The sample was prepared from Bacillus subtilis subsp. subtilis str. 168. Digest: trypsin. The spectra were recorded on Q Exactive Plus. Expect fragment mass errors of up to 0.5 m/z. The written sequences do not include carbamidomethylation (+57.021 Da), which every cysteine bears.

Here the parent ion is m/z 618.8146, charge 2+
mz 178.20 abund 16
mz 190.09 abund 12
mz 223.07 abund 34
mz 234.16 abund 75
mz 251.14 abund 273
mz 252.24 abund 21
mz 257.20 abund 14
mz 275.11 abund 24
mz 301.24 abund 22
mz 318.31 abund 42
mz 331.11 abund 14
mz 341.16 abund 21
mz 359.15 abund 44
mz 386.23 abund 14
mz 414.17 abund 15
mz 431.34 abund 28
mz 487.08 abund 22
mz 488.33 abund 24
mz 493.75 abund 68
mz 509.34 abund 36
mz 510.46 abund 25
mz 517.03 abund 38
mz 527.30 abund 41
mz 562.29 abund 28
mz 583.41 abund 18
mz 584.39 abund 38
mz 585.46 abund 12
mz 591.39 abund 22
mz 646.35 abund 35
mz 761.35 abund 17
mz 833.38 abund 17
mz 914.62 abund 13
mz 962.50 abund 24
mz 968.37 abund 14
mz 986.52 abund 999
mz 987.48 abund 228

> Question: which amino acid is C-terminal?
It is lysine (K).

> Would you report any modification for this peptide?
No, none to report.

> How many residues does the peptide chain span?
10 residues long.

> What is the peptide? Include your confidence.
1. LHPQDLEEQK [very strong]

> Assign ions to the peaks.
223.07 → a(2)
234.16 → b(2)-NH3
251.14 → b(2)
257.20 → y(2)-H2O
275.11 → y(2)
493.75 → y(8)^2
562.29 → y(9)^2
591.39 → b(5)
646.35 → y(5)
962.50 → b(8)
986.52 → y(8)
987.48 → y(8) 13C

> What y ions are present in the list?
y2, y5, y8 and y9.

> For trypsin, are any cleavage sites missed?
Missed cleavages: none.

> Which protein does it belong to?
Replicative helicase loading/DNA remodeling protein DnaB (dnaB, P07908), residues 447 to 456.

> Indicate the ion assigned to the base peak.
For m/z 986.52, the assignment is y(8): the last 8 residues (PQDLEEQK), charge 1+.